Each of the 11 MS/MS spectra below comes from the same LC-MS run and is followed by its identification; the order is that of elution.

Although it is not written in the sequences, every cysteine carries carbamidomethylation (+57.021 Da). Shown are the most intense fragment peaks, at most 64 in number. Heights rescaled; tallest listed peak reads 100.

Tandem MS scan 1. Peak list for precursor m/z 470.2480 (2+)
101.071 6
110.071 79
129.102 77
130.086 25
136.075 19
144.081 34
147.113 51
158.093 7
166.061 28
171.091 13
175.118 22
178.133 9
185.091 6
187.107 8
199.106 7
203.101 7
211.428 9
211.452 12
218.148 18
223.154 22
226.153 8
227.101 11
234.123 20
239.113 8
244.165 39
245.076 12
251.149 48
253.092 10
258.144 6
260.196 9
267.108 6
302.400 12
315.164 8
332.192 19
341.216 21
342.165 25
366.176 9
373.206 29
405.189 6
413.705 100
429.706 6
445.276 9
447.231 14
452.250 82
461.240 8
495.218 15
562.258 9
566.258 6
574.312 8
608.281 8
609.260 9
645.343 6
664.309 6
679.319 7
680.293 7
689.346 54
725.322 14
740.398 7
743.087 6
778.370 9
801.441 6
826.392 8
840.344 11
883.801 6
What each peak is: 413.71 (y7++); 110.07 (immonium H); 129.10 (y1-H2O); 689.35 (y6); 147.11 (y1); 251.15 (b2); 130.09 (y1-NH3); 223.15 (a2); 332.19 (y3); 218.15 (y2); 495.22 (b4); 245.08 (internal DE); 253.09 (internal HD); 445.28 (y4); 366.18 (b3); 826.39 (y7); 574.31 (y5); 315.16 (y3-NH3); 461.24 (prec-H2O++); 405.19 (y7-NH3++)
Candidates, best first:
1. LHDEINAK, 0.99
Elemental formula: C40H66N12O14 | Measured neutral mass: 938.481 Da

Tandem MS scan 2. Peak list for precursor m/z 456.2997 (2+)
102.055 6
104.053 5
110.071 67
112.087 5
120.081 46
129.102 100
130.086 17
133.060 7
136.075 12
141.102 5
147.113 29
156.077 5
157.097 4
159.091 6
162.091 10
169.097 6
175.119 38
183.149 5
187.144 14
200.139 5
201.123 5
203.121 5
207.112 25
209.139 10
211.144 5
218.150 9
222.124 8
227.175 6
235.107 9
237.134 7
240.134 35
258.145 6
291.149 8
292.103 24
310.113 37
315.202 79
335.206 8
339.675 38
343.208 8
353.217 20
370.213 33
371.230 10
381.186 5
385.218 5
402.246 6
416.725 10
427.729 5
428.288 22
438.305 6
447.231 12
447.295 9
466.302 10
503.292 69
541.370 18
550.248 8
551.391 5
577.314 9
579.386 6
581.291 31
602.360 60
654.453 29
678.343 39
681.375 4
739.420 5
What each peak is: 129.10 (y1-H2O); 315.20 (y3); 240.13 (b2-H2O); 147.11 (y1); 654.45 (y6); 428.29 (y4); 353.22 (b3-H2O); 541.37 (y5); 130.09 (y1-NH3); 466.30 (b4-H2O); 371.23 (b3); 218.15 (y2); 447.30 (prec-H2O++); 258.15 (b2); 579.39 (b5-H2O); 102.06 (a1); 201.12 (y2-NH3); 200.14 (y2-H2O)
Candidates, best first:
1. EKLLLPAK, 0.99
Elemental formula: C43H78N10O11 | Measured neutral mass: 910.585 Da

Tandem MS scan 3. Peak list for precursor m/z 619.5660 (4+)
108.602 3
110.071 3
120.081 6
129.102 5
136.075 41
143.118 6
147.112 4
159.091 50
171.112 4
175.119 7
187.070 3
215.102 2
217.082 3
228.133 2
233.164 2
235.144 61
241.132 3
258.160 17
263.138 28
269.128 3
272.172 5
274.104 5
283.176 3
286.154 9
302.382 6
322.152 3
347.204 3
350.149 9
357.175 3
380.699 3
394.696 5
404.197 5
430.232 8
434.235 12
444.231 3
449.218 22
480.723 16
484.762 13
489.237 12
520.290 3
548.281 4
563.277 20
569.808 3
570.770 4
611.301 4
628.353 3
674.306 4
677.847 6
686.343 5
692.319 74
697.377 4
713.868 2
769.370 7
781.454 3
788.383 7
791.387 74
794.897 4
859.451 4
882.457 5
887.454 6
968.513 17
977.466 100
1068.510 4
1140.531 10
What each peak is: 136.08 (immonium Y); 968.51 (y10); 484.76 (y10++); 788.38 (b6); 677.85 (y14++); 120.08 (immonium F); 887.45 (b7); 394.70 (b6++); 686.34 (y7); 129.10 (y1-H2O); 611.30 (y6-H2O); 794.90 (y16++); 147.11 (y1); 859.45 (a7); 444.23 (b7++); 569.81 (y12++); 628.35 (b5); 233.16 (a2)
Candidates, best first:
1. FLRPNCVYASEGLPGKGPGAQEK, 0.90
Elemental formula: C109H171N31O33S | Measured neutral mass: 2474.235 Da
Apparently also in the isolation window: VYWVEESTAR, charge 2, m/z 620.30; its peaks: 175.12 (y1); 263.14 (b2); 347.20 (y3); 434.24 (y4); 449.22 (b3); 548.28 (b4); 563.28 (y5); 692.32 (y6); 791.39 (y7); 977.47 (y8); 1140.53 (y9)

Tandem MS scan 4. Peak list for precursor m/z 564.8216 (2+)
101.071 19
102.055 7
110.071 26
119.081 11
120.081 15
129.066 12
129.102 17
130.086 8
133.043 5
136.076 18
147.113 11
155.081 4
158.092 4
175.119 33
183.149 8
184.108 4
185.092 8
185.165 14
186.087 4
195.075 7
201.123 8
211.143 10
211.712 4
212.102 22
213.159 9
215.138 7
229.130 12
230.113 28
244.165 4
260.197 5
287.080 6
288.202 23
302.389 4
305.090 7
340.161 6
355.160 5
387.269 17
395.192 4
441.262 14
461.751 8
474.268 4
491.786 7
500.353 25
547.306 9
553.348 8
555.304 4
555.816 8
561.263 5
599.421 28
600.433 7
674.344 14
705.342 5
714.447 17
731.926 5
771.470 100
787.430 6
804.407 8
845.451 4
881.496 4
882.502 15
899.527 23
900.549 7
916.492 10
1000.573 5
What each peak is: 771.47 (y7); 175.12 (y1); 599.42 (y5); 230.11 (b3); 500.35 (y4); 899.53 (y8); 288.20 (y2); 212.10 (b3-H2O); 101.07 (a2); 714.45 (y6); 387.27 (y3); 882.50 (y8-NH3); 441.26 (y8-H2O++); 185.17 (internal VL-CO); 129.07 (b2); 213.16 (internal VL); 555.82 (prec-H2O++); 491.79 (y9-H2O++); 600.43 (y5 13C); 340.16 (b4-H2O); 1000.57 (y9); 186.09 (internal QG); 158.09 (y1-NH3)
Candidates, best first:
1. GATQGDVLVLR, 0.99
Elemental formula: C48H85N15O16 | Measured neutral mass: 1127.629 Da

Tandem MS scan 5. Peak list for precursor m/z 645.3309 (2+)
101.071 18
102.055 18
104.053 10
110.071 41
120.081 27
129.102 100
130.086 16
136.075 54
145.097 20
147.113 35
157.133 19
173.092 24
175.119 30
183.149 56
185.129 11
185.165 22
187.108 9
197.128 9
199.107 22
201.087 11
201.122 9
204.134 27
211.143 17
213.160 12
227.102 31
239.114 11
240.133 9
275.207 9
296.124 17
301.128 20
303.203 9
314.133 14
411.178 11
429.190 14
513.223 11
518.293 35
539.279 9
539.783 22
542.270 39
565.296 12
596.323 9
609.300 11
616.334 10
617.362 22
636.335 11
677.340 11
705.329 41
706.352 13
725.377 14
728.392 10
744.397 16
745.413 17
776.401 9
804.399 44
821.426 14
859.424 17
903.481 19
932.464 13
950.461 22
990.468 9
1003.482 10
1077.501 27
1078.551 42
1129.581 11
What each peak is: 175.12 (y1); 1077.50 (y11); 185.17 (a2); 859.42 (y9); 744.40 (y8); 213.16 (b2); 616.33 (y6); 104.05 (immonium M); 990.47 (y10)
Candidates, best first:
1. VLSMDGAGGDVLR, 0.90
Elemental formula: C53H92N16O19S | Measured neutral mass: 1288.647 Da

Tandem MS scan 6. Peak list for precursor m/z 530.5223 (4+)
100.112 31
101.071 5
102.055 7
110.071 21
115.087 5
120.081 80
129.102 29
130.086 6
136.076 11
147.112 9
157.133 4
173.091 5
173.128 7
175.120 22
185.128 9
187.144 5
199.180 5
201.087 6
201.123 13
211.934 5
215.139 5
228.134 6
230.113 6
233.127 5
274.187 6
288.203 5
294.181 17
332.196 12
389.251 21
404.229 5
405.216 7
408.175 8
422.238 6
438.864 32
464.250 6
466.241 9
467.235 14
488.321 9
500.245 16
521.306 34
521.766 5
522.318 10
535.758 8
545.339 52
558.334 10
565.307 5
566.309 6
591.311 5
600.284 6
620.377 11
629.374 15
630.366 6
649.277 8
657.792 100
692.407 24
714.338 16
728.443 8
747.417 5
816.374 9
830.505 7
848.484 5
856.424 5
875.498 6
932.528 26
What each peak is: 657.79 (b10++); 120.08 (immonium F); 545.34 (y5); 438.86 (b10+++); 692.41 (y6); 175.12 (y1); 110.07 (immonium H); 389.25 (y3); 500.25 (b4); 714.34 (b11++); 467.24 (b7++); 201.12 (internal VT); 136.08 (immonium Y); 816.37 (b13++); 488.32 (y4); 649.28 (b10-NH3++); 535.76 (b8++); 405.22 (internal FGVT); 102.06 (immonium E); 173.13 (internal VT-CO); 600.28 (b9++); 215.14 (internal TL); 288.20 (y2); 187.14 (internal TL-CO)
Candidates, best first:
1. LRDDNRYHEDIFGVTLR, 0.99
Elemental formula: C92H143N29O29 | Measured neutral mass: 2118.060 Da

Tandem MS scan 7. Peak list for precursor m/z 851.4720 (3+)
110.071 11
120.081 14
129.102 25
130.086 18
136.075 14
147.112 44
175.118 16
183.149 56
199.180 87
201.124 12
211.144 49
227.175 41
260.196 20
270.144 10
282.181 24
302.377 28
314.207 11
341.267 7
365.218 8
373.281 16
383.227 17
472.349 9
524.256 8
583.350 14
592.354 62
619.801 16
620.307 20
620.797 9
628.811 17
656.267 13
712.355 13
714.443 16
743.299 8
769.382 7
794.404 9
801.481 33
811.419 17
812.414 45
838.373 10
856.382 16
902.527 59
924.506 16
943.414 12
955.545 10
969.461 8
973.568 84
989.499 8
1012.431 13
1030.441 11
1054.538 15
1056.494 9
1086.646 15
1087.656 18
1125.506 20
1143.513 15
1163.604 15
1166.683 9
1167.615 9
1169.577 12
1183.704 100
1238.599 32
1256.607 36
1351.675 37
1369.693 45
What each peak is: 1183.70 (y11); 199.18 (a2); 973.57 (y9); 592.35 (y11++); 902.53 (y8); 183.15 (internal LP-CO); 211.14 (internal LP); 1369.69 (b14); 147.11 (y1); 227.18 (b2); 1351.68 (b14-H2O); 1256.61 (b13); 801.48 (y7); 1238.60 (b13-H2O); 129.10 (y1-H2O); 282.18 (internal PLA); 620.31 (b13-H2O++ 13C); 260.20 (y2); 130.09 (y1-NH3); 1087.66 (y10 13C); 383.23 (b4-H2O); 628.81 (b13++); 373.28 (y3); 714.44 (y6); 619.80 (b13-H2O++); 1163.60 (y23++); 1086.65 (y10); 201.12 (internal LS); 1169.58 (b12); 314.21 (b3); 110.07 (immonium H); 1166.68 (y11-NH3); 472.35 (y4)
Candidates, best first:
1. LLSSLSGSHTGESLPLATSNQVLIK, 0.99
Elemental formula: C111H190N30O38 | Measured neutral mass: 2551.394 Da

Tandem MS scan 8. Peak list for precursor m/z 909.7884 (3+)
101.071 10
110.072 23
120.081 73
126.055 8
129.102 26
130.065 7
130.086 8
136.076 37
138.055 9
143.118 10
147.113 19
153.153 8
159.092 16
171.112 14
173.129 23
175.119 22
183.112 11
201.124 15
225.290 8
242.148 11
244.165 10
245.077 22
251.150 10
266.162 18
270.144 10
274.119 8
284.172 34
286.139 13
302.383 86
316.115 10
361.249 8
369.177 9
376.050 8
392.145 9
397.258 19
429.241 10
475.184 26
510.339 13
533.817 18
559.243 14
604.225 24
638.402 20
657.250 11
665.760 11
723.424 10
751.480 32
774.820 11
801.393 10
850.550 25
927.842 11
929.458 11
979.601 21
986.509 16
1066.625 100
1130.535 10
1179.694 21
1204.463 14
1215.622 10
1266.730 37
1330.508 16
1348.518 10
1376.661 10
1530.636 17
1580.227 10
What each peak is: 1066.63 (y9); 120.08 (immonium F); 1266.73 (y11); 284.17 (y2); 751.48 (y6); 475.18 (b4); 129.10 (y1-H2O); 850.55 (y7); 604.23 (b5); 110.07 (immonium H); 173.13 (internal SL-CO); 245.08 (internal DE); 1179.69 (y10); 979.60 (y8); 638.40 (y5); 147.11 (y1); 397.26 (y3); 266.16 (y2-H2O); 533.82 (y9++); 1530.64 (b15-H2O); 1330.51 (b13-H2O); 201.12 (internal SL); 1204.46 (b11); 510.34 (y4); 242.15 (internal LQ); 665.76 (b13-H2O++); 774.82 (b15++); 183.11 (internal SL-H2O); 657.25 (b6-H2O); 316.12 (internal DEA); 1348.52 (b13); 429.24 (internal ISEV); 101.07 (immonium Q); 251.15 (internal LH); 392.15 (internal FDE); 130.09 (y1-NH3)
Candidates, best first:
1. (-17.03)-QTFDEADKNGDGSLSISEVLQLLHK, 0.99
Elemental formula: C118H187N31O43 | Measured neutral mass: 2726.343 Da

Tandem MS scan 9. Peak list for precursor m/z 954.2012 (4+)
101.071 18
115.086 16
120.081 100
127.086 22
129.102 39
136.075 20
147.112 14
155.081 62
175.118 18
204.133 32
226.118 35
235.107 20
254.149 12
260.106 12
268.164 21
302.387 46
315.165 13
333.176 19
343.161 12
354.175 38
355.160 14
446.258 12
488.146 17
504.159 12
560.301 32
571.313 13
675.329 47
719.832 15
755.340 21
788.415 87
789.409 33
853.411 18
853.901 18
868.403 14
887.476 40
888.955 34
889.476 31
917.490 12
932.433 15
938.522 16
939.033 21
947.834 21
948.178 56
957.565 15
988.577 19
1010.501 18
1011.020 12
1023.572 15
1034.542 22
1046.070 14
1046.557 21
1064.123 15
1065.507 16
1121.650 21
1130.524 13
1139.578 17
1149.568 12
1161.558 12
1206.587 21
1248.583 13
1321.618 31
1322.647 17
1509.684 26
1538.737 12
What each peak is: 120.08 (immonium F); 788.42 (y7); 155.08 (b2); 675.33 (y6); 887.48 (y8); 129.10 (y1-H2O); 354.18 (internal PQQ); 226.12 (internal PQ); 789.41 (y7 13C); 204.13 (y2); 560.30 (y5); 1321.62 (y12); 1034.54 (y9); 127.09 (a2); 268.16 (b3); 1206.59 (y11); 235.11 (internal FS); 333.18 (y3); 853.90 (b16++ 13C); 853.41 (b16++); 101.07 (immonium Q); 1065.51 (b20++); 147.11 (y1); 1130.52 (b21-NH3++); 315.17 (y3-H2O); 1149.57 (y10); 343.16 (internal IDN); 446.26 (y4); 254.15 (internal PGV)
Candidates, best first:
1. GPLPGVEFVLEHDGEEAPQQFSEDGDFVIDNLEGK, 0.99
Elemental formula: C169H249N41O60 | Measured neutral mass: 3812.776 Da

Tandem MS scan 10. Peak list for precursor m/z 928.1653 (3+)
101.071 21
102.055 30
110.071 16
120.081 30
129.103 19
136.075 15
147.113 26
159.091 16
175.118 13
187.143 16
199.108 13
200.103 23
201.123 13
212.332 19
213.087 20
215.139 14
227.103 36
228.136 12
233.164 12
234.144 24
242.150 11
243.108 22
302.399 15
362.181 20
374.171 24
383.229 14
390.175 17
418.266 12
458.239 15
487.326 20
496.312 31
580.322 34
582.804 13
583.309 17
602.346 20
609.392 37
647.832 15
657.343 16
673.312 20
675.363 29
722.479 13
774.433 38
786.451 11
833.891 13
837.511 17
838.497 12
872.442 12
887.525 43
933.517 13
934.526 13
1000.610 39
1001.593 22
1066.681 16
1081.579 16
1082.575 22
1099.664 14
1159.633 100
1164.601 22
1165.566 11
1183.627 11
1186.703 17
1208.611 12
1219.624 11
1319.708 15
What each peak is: 1159.63 (y10); 609.39 (b6); 580.32 (y10++); 496.31 (b5); 102.06 (immonium E); 120.08 (immonium F); 147.11 (y1); 374.17 (internal PEF); 1164.60 (b11-H2O); 101.07 (immonium Q); 602.35 (y5); 673.31 (internal PEFLAD); 487.33 (y4); 129.10 (y1-H2O); 837.51 (b8); 1081.58 (b10); 383.23 (internal PSVV); 934.53 (b9-H2O); 933.52 (y8); 722.48 (b7); 786.45 (y7)
Candidates, best first:
1. IPSVVILDDETEAQLPEFLADIVQK, 0.90
Elemental formula: C126H204N28O42 | Measured neutral mass: 2781.474 Da

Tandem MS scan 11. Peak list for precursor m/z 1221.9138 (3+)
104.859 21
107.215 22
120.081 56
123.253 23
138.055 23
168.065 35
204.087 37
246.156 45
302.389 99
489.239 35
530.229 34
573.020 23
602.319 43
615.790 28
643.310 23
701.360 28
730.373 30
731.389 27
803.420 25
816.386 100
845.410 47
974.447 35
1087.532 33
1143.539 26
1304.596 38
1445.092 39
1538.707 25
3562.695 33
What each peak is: 816.39 (b7); 120.08 (immonium F); 845.41 (y7); 246.16 (y2); 602.32 (y5); 974.45 (y8); 489.24 (y4); 530.23 (internal PVMSD); 1087.53 (y9); 730.37 (y6); 701.36 (internal PNDKFV); 615.79 (b11++); 731.39 (y6 13C); 1143.54 (b10); 1538.71 (y27-H2O++); 643.31 (y11-H2O++)
Candidates, best first:
1. DPNDKFVPVMSDFITVSSFSFSELEDQLNEAR, 0.90
Elemental formula: C162H243N39O56S | Measured neutral mass: 3662.720 Da

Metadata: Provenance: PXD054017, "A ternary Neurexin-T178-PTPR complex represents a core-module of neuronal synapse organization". Species listed for the study: Mus musculus and Rattus norvegicus. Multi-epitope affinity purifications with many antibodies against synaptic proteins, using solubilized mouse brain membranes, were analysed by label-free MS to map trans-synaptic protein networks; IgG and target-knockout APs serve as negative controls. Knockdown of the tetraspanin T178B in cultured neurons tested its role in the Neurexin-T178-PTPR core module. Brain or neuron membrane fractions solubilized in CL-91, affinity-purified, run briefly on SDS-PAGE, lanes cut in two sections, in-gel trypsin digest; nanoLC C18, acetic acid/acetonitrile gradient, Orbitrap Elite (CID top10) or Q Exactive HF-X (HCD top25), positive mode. Conditions of this sample: material: brain membrane fraction; treatment: none (input membranes); method: Q Exactive HF-X, HCD top25. Proteins were digested with trypsin. Fragmentation used: HCD.